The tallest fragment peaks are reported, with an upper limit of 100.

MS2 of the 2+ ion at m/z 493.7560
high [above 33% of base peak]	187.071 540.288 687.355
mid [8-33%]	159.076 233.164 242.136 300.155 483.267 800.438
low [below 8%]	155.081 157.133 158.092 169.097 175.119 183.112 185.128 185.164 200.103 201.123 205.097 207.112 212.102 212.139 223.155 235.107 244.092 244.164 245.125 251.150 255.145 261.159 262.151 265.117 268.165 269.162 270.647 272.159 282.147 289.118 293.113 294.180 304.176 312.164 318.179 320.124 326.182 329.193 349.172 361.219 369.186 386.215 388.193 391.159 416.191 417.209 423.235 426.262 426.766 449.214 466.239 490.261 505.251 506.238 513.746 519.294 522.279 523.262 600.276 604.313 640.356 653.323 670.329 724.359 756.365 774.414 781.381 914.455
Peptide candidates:
  DALFGPGGPR (0.99)
Chemical formula: C44H67N13O13
Calculated mass: 985.4981 Da
Mass error: -0.7 ppm
Intensity explained: 80%
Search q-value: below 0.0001
Protein: D-isomer specific 2-hydroxyacid dehydrogenase family protein (SPO1700, Q5LSR6)
Species: Ruegeria pomeroyi
Order taken from the database: D1-A2, G8-P9
Ions assigned: 175.119: y1 | 329.193: y3 | 386.215: y4 | 483.267: y5 | 242.136: y5++ | 540.288: y6 | 270.647: y6++ | 687.355: y7 | 800.438: y8 | 187.071: b2 | 300.155: b3 | 158.092: y1-NH3 | 255.145: y2-NH3 | 312.164: y3-NH3 | 369.186: y4-NH3 | 466.239: y5-NH3 | 523.262: y6-NH3 | 670.329: y7-NH3 | 282.147: b3-H2O | 159.076: a2 | 272.159: a3 | 155.081: internal GP | 157.133: internal AL-CO | 185.128: internal AL | 205.097: internal FG | 212.102: internal GPG | 233.164: internal LF-CO | 261.159: internal LF | 318.179: internal LFG

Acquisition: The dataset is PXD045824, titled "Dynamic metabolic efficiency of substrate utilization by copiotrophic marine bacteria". The study covers Alteromonas macleodii and Ruegeria pomeroyi DSS-3. Recorded for this sample: strain: DSS-3; material: cells; medium: acetate. Digestion was done with trypsin. Data were collected on Orbitrap Fusion.